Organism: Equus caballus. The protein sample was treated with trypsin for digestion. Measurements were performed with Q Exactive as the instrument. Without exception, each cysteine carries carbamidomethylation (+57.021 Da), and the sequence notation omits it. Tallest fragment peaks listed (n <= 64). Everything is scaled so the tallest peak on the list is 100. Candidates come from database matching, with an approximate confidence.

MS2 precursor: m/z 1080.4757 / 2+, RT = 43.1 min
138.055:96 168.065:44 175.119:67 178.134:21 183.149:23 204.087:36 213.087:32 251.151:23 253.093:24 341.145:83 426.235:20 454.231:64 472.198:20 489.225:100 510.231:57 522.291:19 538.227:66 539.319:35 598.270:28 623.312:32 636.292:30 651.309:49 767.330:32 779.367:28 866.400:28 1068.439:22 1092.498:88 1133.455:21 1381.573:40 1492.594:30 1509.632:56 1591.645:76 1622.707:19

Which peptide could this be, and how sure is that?
LGDDHLQCEPEVMFPCGR
Confidence: fairly high
Other possibilities: n/a

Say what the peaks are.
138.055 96 n/a
168.065 44 n/a
175.119 67 y1
178.134 21 n/a
183.149 23 n/a
204.087 36 n/a
213.087 32 n/a
251.151 23 internal HL
253.093 24 internal DH
341.145 83 n/a
426.235 20 n/a
454.231 64 n/a
472.198 20 y4-NH3
489.225 100 y4
510.231 57 a5
522.291 19 n/a
538.227 66 b5
539.319 35 n/a
598.270 28 n/a
623.312 32 a6
636.292 30 y5
651.309 49 b6
767.330 32 y6
779.367 28 b7
866.400 28 y7
1068.439 22 b9
1092.498 88 y9
1133.455 21 n/a
1381.573 40 y11
1492.594 30 y12-NH3
1509.632 56 y12
1591.645 76 n/a
1622.707 19 y13

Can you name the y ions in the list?
y1, y4, y5, y6, y7, y9, y11, y12 and y13.

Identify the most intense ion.
m/z 489.225: y4, the last 4 residues (PCGR), charge 1+.

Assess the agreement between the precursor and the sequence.
m/z (calc) = 1080.4690; error = +6.2 ppm.